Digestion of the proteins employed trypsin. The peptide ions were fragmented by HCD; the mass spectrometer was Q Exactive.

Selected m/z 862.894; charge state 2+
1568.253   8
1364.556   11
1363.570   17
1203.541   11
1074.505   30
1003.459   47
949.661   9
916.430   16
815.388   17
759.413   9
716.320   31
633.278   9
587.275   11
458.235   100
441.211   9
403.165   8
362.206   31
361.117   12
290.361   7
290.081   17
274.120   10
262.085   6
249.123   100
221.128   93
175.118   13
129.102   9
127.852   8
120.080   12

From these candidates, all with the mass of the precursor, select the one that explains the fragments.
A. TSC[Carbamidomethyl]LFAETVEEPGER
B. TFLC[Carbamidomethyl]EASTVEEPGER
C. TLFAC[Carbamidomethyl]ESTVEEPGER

Answer: B
The matched b and y ions number 6 for A, 12 for B and 9 for C.

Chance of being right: 0.99
Fragment annotation:
Imm-F 120.080
y1 175.118
a2 221.128
b2 249.123
internal-C[Carbamidomethyl]E-CO 262.085
internal-LC[Carbamidomethyl] 274.120
internal-C[Carbamidomethyl]E 290.081
internal-C[Carbamidomethyl]EA 361.117
b3 362.206
internal-LC[Carbamidomethyl]E 403.165
y4-NH3 441.211
y4 458.235
y5 587.275
b5-H2O 633.278
y6 716.320
y7 815.388
y8 916.430
y9 1003.459
y10 1074.505
y11 1203.541
y12 1363.570